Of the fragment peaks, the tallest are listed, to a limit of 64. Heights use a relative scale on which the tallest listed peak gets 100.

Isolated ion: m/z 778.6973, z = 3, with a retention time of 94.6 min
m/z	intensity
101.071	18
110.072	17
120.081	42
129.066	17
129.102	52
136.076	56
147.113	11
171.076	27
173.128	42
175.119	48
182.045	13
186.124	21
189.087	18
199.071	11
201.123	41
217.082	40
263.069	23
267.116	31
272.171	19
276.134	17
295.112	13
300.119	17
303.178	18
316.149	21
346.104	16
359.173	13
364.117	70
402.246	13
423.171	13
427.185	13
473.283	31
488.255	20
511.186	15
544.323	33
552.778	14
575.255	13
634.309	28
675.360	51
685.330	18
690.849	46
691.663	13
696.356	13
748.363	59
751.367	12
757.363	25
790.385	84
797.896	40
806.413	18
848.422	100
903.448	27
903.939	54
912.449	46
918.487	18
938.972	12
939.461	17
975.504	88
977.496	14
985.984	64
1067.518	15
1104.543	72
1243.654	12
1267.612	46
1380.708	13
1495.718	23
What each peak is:
175.119,y1 +R
303.178,y2 +Q
402.246,y3 +V
473.283,y4 +A
544.323,y5 +A
675.360,y6 +M
790.385,y7 +D
918.487,y8 +K
975.504,y9 +G
488.255,y9^2
1104.543,y10 +E
552.778,y10^2
1267.612,y11 +Y
634.309,y11^2
690.849,y12^2 +L
1495.718,y13 +D
748.363,y13^2
797.896,y14^2 +V
848.422,y15^2 +T
912.449,y16^2 +Q
985.984,y17^2 +F
217.082,b2 +TD
364.117,b3 +M[Oxidation]
511.186,b4 +F
903.448,y16-H2O^2
903.939,y16-NH3^2
199.071,b2-H2O
300.119,b3-CH4SO
346.104,b3-H2O
189.087,a2
757.363,prec-CH4SO^3
173.128,int TV-CO
186.124,int GK
201.123,int TV
263.069,int DM[Oxidation]
267.116,int M[Oxidation]F-CO
276.134,int FQ
295.112,int M[Oxidation]F
316.149,int TVD
423.171,int M[Oxidation]FQ
101.071,immonium Q
120.081,immonium F
136.076,immonium Y
Top candidate: TDM[Oxidation]FQTVDLYEGKDMAAVQR
Est. probability: 99%
Modified residues: oxidation on M3
Chemical formula: C99H156N26O35S2
Monoisotopic mass: 2333.0668 Da
Precursor error: +1.4 ppm
Matched intensity: 82%
Bond coverage: 18 of 19
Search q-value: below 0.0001
Protein match: Transgelin (Tagln, P37804)
Taxon: Mus musculus
Order not fixed by the main ion series: T1-D2

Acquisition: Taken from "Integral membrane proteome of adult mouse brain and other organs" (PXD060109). The sample was sourced from Mus musculus. Experimental condition: genotype: wild type; material: bladder; extract: integral membrane fraction (carbonate-extracted); time: adult. Digest: trypsin.